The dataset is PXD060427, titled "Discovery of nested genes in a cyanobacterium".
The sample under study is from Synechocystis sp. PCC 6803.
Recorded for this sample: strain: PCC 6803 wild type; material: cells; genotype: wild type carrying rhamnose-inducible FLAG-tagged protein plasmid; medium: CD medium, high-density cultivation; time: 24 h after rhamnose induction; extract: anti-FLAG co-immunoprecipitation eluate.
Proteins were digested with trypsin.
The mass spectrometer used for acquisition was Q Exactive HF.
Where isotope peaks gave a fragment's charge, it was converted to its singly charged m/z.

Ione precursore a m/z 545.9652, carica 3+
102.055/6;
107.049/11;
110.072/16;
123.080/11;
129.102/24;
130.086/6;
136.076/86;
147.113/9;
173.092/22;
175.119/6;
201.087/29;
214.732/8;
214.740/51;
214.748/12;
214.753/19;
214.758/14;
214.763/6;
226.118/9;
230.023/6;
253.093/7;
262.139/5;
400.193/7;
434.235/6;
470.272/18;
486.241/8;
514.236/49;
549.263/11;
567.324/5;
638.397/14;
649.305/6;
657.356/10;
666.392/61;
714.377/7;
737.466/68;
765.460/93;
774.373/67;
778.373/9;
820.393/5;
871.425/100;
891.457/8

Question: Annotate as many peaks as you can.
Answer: y1 = 175.119 | y4 = 434.235 | y5 = 549.263 | y7 = 774.373 | y8 = 871.425 | b4 = 470.272 | b5 = 567.324 | b6 = 666.392 | b7 = 765.460 | a6 = 638.397 | a7 = 737.466 | TA internal = 173.092 | AE internal = 201.087 | PQ internal = 226.118 | Imm-E = 102.055

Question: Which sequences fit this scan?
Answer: RIAEPVVPPQDTASR
Match confidence: very strong, 99%